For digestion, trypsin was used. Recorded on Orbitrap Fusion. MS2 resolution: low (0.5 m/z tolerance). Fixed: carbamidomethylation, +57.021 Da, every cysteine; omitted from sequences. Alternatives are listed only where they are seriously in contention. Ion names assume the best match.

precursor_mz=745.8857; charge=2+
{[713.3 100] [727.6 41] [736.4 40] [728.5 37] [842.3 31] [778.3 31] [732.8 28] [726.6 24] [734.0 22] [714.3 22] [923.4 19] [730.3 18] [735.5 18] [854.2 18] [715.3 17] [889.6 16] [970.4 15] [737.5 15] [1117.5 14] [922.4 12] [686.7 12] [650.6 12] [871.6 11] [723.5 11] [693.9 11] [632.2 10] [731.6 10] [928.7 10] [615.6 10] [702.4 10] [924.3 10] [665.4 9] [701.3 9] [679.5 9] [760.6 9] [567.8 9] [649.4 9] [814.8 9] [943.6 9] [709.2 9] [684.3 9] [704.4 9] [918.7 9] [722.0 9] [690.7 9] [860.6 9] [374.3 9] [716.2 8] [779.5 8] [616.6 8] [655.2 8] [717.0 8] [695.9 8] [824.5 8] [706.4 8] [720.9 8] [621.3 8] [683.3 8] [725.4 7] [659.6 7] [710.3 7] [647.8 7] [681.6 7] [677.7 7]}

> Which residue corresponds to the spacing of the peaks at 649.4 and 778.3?
With a residue mass of 129.0, glutamate (E) matches the gap of 128.9.

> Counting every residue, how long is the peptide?
Length: 13 residues.

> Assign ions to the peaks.
| m/z | ion |
|---|---|
| 713.3 | y_7+ |
| 842.3 | y_8+ +E |
| 970.4 | y_9+ +Q |
| 1117.5 | y_10+ +F |
| 374.3 | b_3+ +IFL |
| 649.4 | b_5+ +FQ |
| 778.3 | b_6+ +E |
| 632.2 | b_5-NH3+ |
| 621.3 | a_5+ |
| 736.4 | precursor-H2O++ |
| 714.3 | y_7+ M+1 |
| 779.5 | b_6+ M+1 |

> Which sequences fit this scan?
{"IFLFQEPPADGTR": "confident"}

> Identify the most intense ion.
The annotation at m/z 713.3 is y_7+, which stands for the last 7 residues (PPADGTR), charge 1+.